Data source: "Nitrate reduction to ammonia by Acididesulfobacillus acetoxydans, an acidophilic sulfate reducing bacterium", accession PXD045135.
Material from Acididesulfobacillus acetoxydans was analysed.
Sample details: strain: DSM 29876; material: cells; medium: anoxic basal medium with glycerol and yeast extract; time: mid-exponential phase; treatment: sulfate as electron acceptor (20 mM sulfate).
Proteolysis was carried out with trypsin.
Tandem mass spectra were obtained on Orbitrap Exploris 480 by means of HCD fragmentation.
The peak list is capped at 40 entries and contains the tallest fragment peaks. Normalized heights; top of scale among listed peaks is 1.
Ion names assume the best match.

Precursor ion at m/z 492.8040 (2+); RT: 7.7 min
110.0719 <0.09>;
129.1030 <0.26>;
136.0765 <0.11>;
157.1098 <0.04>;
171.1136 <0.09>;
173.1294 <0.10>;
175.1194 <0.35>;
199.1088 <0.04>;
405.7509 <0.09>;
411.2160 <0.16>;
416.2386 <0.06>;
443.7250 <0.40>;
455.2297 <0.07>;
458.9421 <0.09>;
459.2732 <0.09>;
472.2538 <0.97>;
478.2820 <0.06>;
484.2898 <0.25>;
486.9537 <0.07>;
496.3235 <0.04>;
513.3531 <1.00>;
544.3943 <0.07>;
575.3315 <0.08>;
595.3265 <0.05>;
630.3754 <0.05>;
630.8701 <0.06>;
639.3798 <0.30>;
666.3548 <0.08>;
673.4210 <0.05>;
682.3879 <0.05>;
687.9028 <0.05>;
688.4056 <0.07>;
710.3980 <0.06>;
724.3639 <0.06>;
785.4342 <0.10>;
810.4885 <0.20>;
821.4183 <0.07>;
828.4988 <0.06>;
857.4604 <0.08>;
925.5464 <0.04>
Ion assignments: 175.12 y(1), 513.35 y(4), 828.50 y(7), 472.25 b(4), 682.39 b(6), 810.49 b(7), 405.75 b(7)++, 157.11 y(1)-H2O, 496.32 y(4)-NH3, 455.23 b(4)-NH3, 484.29 parent-NH3++
Leading candidate: RVTDPLKR
Assignment confidence: highly likely
Also possible: none close
PTMs: none
Chemical formula: C42H77N15O12
Precursor error: +5.9 ppm
Matched intensity: 52%
Cleavages seen: 4 of 7
Source protein: 3-phosphoshikimate 1-carboxyvinyltransferase (aroA, A0A8S0W8S4)
Location: 126-133
Species: Acididesulfobacillus acetoxydans
Measured neutral mass: 983.593 Da
Residues the ladder does not order: V2-D4, P5-L6